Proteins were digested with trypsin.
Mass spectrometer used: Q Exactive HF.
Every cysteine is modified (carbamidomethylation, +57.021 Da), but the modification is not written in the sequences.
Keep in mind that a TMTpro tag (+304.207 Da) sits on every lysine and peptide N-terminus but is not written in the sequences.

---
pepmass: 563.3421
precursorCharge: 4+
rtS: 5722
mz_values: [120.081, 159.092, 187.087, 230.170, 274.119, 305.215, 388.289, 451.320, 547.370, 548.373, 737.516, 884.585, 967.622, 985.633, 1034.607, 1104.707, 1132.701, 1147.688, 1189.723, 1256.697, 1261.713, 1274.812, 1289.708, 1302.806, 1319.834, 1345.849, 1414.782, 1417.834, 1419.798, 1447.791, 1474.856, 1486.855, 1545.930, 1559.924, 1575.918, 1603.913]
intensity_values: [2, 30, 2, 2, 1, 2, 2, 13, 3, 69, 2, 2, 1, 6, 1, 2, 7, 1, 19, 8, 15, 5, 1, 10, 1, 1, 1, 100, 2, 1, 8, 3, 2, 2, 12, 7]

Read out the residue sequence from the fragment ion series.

The precursor has m/z 563.3421 and charge 4+, which gives a neutral mass of 2249.339 Da.

With a proton (1.007) as the starting point, the b ladder from the N-terminus reads:
b1 737.516: +736.509 = K(+304.21) with the terminal +304.21
b2 884.585: +147.069 = F
b3 985.633: +101.048 = T
b4 1132.701: +147.068 = F
b5 1189.723: +57.022 = G
b6 1302.806: +113.083 = L/I
b7 1417.834: +115.028 = D
b8 1603.913: +186.079 = W
Remainder from the last b ion to MH+ minus water: 628.42 = an unread stretch

That gives KFTFGLDW[gap 628.42]; these steps do not settle the rest. Mass does not tell L from I, so L stands for either.

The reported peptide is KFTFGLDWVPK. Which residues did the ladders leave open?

The gap of 628.42 is VPK(tmtpro), calculated 628.423.
Peptide mass: 2249.339 Da (calculated).

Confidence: high
What each peak is:
120.081,Imm-F
159.092,Imm-W
305.215,intact tag
451.320,y1
548.373,y2
737.516,b1
884.585,b2
967.622,b3-H2O
985.633,b3
1104.707,a4
1132.701,b4
1189.723,b5
1274.812,a6
1302.806,b6
1417.834,b7
1575.918,a8
1603.913,b8